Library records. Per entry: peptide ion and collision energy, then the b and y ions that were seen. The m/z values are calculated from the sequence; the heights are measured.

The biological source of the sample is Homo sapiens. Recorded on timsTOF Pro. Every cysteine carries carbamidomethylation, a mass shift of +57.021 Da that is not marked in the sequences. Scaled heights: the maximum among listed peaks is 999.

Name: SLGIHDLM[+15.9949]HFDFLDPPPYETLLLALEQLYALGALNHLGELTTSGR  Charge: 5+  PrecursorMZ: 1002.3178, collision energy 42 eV
442.221 527 b8^2
510.750 316 b9^2
521.268 513 y5
535.783 316 y10^2
584.284 325 b10^2
634.352 257 y6
641.798 399 b11^2
649.347 445 y12^2
684.865 371 y13^2
713.376 637 y14^2
715.332 495 b12^2
763.394 348 y7
769.918 376 y15^2
771.874 50 b13^2
805.436 513 y16^2
820.416 316 y8
829.388 307 b14^2
877.914 619 b15^2
883.434 261 b8
886.968 999 y17^2
926.440 522 b16^2
933.500 206 y9
943.510 417 y18^2
974.967 330 b17^2
1007.539 403 y19^2
1056.498 266 b18^2
1070.559 344 y10
1072.061 545 y20^2
1121.020 321 b19^2
1128.603 477 y21^2
1164.121 229 y22^2
1167.562 298 b10
1171.544 678 b20^2
1220.663 390 y23^2
1228.086 270 b21^2
1277.205 330 y24^2
1341.170 312 b23^2
1425.745 124 y14

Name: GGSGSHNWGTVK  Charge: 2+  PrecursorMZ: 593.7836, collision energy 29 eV
483.195 999 b6
704.373 807 y6
783.317 535 b8
840.338 494 b9
841.432 767 y7
941.386 111 b10
985.485 555 y9
1040.454 192 b11

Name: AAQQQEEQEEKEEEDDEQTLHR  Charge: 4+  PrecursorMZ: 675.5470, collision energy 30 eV
271.140 424 b3
312.178 359 y2
327.688 346 y5^2
399.199 451 b4
425.262 999 y3
449.723 226 y7^2
507.236 232 y8^2
526.310 359 y4
527.257 136 b5
571.757 186 y9^2
636.279 643 y10^2
654.368 195 y5
656.300 377 b6
700.800 229 y11^2
783.411 182 y6
785.342 111 b7
829.369 161 y13^2
893.890 566 y14^2
898.438 238 y7
913.401 148 b8
957.919 269 y15^2
958.885 223 b16^2
1013.465 164 y8
1022.440 257 y16^2
1023.406 359 b17^2
1042.444 176 b9
1086.962 213 y17^2
1087.436 455 b18^2
1142.507 139 y9
1171.486 158 b10
1271.550 247 y10

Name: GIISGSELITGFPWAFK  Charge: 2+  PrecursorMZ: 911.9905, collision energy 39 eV
284.197 999 b3
365.218 387 y3
371.229 656 b4
644.325 393 b7
648.350 512 y5
757.409 137 b8
795.419 568 y6
852.440 418 y7
870.493 450 b9
953.488 412 y8
1066.572 337 y9
1452.752 443 y13

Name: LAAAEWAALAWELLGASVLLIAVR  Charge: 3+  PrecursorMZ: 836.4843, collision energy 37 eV
345.224 488 y3
456.245 647 b5
458.309 999 y4
571.393 599 y5
642.325 879 b6
684.477 455 y6
713.362 799 b7
783.545 679 y7
784.399 943 b8
862.527 623 y16^2
870.577 543 y8
897.483 240 b9
941.614 367 y9
968.520 256 b10
998.636 472 y10
1026.604 831 y19^2
1111.720 160 y11
1283.642 375 b12

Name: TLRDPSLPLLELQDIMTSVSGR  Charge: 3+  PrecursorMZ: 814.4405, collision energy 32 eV
215.139 488 b2
232.140 662 y2
319.172 999 y3
418.241 407 y4
505.273 593 y5
547.269 593 y10^2
553.832 715 b10^2
606.321 494 y6
618.353 679 b11^2
668.332 715 y12^2
674.895 256 b12^2
737.361 703 y7
738.925 593 b13^2
783.436 441 b7
796.438 645 b14^2
829.943 174 y15^2
850.445 679 y8
965.472 52 y9
969.024 796 b17^2
993.573 261 b9
1093.531 296 y10
1106.657 325 b10
1206.615 476 y11
1335.657 459 y12

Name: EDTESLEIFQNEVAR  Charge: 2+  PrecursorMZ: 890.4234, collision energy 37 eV
245.077 235 b2
246.156 346 y2
345.224 744 y3
346.124 378 b3
474.267 498 y4
475.167 382 b4
562.199 434 b5
588.310 330 y5
675.283 259 b6
716.369 680 y6
804.326 999 b7
863.437 816 y7
917.410 780 b8
976.521 764 y8
1064.478 342 b9
1105.564 474 y9
1192.537 191 b10
1218.648 346 y10
1305.680 207 y11
1306.580 227 b11
1434.722 88 y12

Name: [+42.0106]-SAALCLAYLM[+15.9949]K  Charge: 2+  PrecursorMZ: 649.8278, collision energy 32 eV
294.148 999 y2
407.232 470 y3
570.296 470 y4
641.333 626 y5
729.360 185 b7
892.423 317 b8
1005.507 178 b9
1152.543 31 b10

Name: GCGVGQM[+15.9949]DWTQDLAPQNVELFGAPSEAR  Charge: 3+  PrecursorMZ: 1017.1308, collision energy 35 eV
559.283 488 y5
687.342 654 y7
757.884 892 y14^2
793.402 999 y15^2
834.410 416 y8
1007.371 547 b9
1076.537 869 y10
1108.419 702 b10
1236.477 559 b11
1338.622 571 y24^2
1464.588 119 b13
1514.760 845 y14

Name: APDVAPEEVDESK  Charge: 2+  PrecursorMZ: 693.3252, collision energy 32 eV
284.124 999 b3
363.187 418 y3
383.193 645 b4
454.230 477 b5
551.282 86 b6
577.283 404 y5
680.325 767 b7
706.325 381 y6
835.368 359 y7
908.436 504 b9
932.421 477 y8
1003.458 223 y9
1102.526 381 y10

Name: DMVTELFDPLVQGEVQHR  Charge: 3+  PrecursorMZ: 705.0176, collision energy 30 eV
247.075 404 b2
346.143 445 b3
440.236 342 y3
447.191 362 b4
476.752 533 y8^2
576.233 539 b5
581.820 507 y10^2
639.333 818 y11^2
668.347 342 y5
689.317 497 b6
712.868 906 y12^2
725.369 854 y6
769.410 492 y13^2
833.931 590 y14^2
836.386 507 b7
853.427 212 y7
884.455 999 y15^2
933.989 450 y16^2
952.496 217 y8
1162.633 114 y10

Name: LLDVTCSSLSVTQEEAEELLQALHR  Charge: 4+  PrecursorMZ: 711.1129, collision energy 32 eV
425.262 717 y3
542.318 838 b5
624.358 838 y5
654.849 989 y11^2
737.442 949 y6
783.400 616 y13^2
789.381 999 b7
833.923 928 y14^2
926.974 596 y16^2

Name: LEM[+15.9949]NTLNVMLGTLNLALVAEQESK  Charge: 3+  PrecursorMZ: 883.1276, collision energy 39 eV
452.243 999 y8^2
605.260 682 b5
691.326 63 y6
790.394 647 y7
903.478 528 y8
931.455 162 b8
974.515 345 y9
1087.599 289 y10
1175.580 260 b10